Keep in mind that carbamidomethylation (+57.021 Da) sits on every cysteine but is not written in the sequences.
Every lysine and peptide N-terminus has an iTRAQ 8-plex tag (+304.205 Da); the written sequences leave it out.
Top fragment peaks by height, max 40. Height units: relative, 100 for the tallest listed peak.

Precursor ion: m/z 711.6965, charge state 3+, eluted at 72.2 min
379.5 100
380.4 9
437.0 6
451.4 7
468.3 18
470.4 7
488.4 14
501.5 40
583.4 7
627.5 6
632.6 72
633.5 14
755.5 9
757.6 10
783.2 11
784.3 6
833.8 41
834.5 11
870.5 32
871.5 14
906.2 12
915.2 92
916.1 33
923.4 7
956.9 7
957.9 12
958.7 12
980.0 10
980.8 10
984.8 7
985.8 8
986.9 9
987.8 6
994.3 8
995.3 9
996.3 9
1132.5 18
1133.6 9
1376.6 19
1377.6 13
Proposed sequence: YTGEDFDEDLRTVLR
Chance of being right: 99%
PTMs: only the fixed ones; Chemical formula: C86[13C]7H145N24[15N]O32; Theoretical neutral mass: 2132.0693 Da; Precursor error: -0.7 ppm; Matched intensity: 61%; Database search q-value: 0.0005
Annotation: 379.5 [y6++]; 632.6 [y10++]; 833.8 [y14++]; 501.5 [y8++]; 870.5 [b5]; 1376.6 [b9]; 468.3 [b1]; 1132.5 [b7]; 871.5 [b5 isotope]; 488.4 [y4]; 1377.6 [b9 isotope]; 783.2 [y13++]; 757.6 [y6]; 980.0 [b14++]; 1133.6 [b7 isotope]; 755.5 [b4]; 923.4 [b13++]; 470.4 [y4-H2O]; 627.5 [y5-NH3]; 437.0 [y7++]

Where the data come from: The sample originates from Rattus rattus. Sample conditions: material: INS-1E insulinoma cells; strain: INS-1E. Digestion of the proteins employed trypsin. Fragment spectra were generated by CID and measured on LTQ Orbitrap Velos. MS2 resolution: low (0.5 m/z tolerance).